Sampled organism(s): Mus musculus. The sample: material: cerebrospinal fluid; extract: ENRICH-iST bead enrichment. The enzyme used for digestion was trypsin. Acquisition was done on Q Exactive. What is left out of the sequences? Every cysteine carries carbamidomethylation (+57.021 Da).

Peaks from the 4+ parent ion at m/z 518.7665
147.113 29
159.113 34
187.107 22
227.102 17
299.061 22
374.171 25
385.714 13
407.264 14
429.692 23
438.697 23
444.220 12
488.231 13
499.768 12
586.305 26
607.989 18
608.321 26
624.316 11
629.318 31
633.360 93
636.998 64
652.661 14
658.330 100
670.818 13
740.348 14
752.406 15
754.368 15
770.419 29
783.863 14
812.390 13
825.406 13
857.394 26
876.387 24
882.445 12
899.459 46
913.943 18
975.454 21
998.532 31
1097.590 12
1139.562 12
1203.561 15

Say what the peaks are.
147.113 -> y1 +K; 407.264 -> y3 +FL; 633.360 -> y5 +PE; 770.419 -> y6 +H; 385.714 -> y6^2; 899.459 -> y7 +E; 998.532 -> y8 +V; 499.768 -> y8^2; 1097.590 -> y9 +V; 586.305 -> y15^3; 629.318 -> y16^3 +E; 658.330 -> y17^3 +S; 187.107 -> b2 +VS; 975.454 -> b9; 488.231 -> b9^2; 752.406 -> y6-18; 159.113 -> a2; 227.102 -> internal-PE; 374.171 -> internal-PEF; 444.220 -> internal-SEAR

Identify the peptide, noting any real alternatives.
VSEARPSTM(ox)VVEHPEFLK, 99%